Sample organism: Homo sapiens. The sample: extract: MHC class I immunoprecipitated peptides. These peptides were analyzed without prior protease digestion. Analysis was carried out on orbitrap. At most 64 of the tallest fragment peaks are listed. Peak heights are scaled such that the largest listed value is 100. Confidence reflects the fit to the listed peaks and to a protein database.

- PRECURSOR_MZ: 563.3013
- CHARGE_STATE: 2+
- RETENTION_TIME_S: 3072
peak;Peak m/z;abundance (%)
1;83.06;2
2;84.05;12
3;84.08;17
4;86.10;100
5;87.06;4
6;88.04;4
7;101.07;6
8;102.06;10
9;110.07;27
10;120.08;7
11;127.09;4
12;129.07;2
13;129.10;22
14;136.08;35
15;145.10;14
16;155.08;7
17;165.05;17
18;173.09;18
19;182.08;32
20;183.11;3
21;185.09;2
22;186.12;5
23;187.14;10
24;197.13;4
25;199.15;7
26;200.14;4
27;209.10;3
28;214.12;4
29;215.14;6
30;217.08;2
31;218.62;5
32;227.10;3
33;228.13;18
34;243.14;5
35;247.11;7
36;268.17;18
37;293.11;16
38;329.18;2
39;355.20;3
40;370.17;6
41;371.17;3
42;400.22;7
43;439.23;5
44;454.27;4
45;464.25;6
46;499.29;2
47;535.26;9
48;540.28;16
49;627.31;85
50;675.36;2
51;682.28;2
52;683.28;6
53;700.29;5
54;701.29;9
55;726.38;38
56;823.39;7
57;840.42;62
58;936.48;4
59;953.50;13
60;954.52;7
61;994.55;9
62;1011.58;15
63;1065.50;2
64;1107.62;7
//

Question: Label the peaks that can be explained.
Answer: imm(L/I) (86.10); imm(N) (87.06); imm(Y) (136.08); a2 (145.10); b2-H2O (155.08); b2 (173.09); y1 (182.08); int NV-CO (186.12); int TL-CO (187.14); int TL-H2O (197.13); int LN-CO (200.14); int NV (214.12); int TL (215.14); int LN (228.13); b3-H2O (268.17); int TLN (329.18); b4 (400.22); y3 (439.23); b9-NH3++ (464.25); b5 (499.29); y4 (540.28); y5 (627.31); y6 (726.38); y7-NH3 (823.39); y7 (840.42); y8-NH3 (936.48); y8 (953.50)

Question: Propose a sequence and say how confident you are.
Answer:
* ATLNVSTTRY, secure, 99%

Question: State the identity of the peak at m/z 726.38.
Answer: The ion at m/z 726.38 is y6, corresponding to the last 6 residues (VSTTRY), charge 1+.

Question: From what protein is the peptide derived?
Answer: Ankyrin repeat domain-containing protein 10 (ANKRD10, Q9NXR5), residues 82 to 91.

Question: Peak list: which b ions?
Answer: b2, b4 and b5.

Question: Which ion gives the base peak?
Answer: You are looking at imm(L/I) at m/z 86.10, which corresponds to the immonium ion of leucine or isoleucine.